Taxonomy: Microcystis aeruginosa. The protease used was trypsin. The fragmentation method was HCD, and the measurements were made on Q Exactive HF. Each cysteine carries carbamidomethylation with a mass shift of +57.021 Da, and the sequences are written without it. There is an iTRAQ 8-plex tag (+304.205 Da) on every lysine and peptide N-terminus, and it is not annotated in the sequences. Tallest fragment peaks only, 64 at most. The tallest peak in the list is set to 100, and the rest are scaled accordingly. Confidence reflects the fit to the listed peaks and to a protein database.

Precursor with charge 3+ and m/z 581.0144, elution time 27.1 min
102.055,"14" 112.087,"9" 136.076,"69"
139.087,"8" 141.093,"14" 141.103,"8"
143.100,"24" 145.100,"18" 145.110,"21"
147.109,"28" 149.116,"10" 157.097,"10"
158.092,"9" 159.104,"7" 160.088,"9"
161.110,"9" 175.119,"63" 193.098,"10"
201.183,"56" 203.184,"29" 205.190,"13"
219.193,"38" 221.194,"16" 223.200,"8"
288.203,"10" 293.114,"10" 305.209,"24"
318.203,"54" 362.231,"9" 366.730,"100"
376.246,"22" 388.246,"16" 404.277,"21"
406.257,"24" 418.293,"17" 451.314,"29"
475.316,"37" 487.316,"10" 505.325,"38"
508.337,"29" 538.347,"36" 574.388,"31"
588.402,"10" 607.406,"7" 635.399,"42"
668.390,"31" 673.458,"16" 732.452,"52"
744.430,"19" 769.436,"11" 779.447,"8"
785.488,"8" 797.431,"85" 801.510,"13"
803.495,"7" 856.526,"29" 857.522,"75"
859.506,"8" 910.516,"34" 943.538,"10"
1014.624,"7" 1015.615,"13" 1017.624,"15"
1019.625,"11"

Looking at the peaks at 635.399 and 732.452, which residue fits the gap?
A gap of 97.053 fits proline (P), residue mass 97.053.

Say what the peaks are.
| m/z | ion |
|---|---|
| 451.314 | y1 +K |
| 538.347 | y2 +S |
| 635.399 | y3 +P |
| 318.203 | y3^2+ |
| 732.452 | y4 +P |
| 366.730 | y4^2+ |
| 406.257 | b1 +T |
| 505.325 | b2 +V |
| 668.390 | b3 +Y |
| 797.431 | b4 +E |
| 910.516 | b5 +L |
| 487.316 | b2-H2O |
| 769.436 | a4 |
| 102.055 | E immonium |
| 136.076 | Y immonium |
| 305.209 | intact tag |

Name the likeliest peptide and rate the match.
1. TVYELVPPSK [confident]

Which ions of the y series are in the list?
y1, y2, y3 and y4.

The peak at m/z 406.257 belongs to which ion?
m/z 406.257, ion b1, the first residue (T), charge 1+.